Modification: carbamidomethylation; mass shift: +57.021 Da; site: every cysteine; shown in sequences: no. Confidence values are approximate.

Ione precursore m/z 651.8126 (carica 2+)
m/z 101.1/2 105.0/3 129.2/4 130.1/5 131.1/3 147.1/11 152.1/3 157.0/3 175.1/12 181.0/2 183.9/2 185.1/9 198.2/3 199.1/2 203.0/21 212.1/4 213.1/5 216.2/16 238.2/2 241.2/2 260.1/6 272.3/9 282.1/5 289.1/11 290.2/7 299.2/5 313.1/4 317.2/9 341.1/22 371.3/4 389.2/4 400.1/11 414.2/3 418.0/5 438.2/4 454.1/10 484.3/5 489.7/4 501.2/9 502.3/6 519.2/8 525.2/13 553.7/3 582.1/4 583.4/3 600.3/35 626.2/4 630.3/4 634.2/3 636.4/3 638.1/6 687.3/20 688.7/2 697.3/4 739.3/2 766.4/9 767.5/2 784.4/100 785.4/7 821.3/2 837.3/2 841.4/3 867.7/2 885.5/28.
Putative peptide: SDSQTPSPNEIK
Match confidence: near certain
PTMs: none
Molecular formula: C53H87N15O23
Calculated monoisotopic mass: 1301.6099 Da
Share of listed intensity explained: 58%
Observed mass: 1301.611 Da
Order not fixed by the main ion series: S1-D2, S3-Q4, P8-N9
Peak labels: 147.1 is y1; 260.1 is y2; 389.2 is y3; 600.3 is y5; 687.3 is y6; 784.4 is y7; 885.5 is y8; 203.0 is b2; 418.0 is b4; 519.2 is b5; 130.1 is y1-NH3; 371.3 is y3-H2O; 766.4 is y7-H2O; 185.1 is b2-H2O; 400.1 is b4-H2O; 501.2 is b5-H2O; 175.1 is a2; 767.5 is y7-H2O isotope; 785.4 is y7 isotope

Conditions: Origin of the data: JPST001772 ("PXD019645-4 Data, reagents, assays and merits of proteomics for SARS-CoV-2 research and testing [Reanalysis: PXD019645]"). Cell lysates digested, fractionated, analysed by LC-MS/MS on an Orbitrap Fusion Lumos. Digest: trypsin. Run on Orbitrap Fusion Lumos. Expect fragment mass errors of up to 0.5 m/z.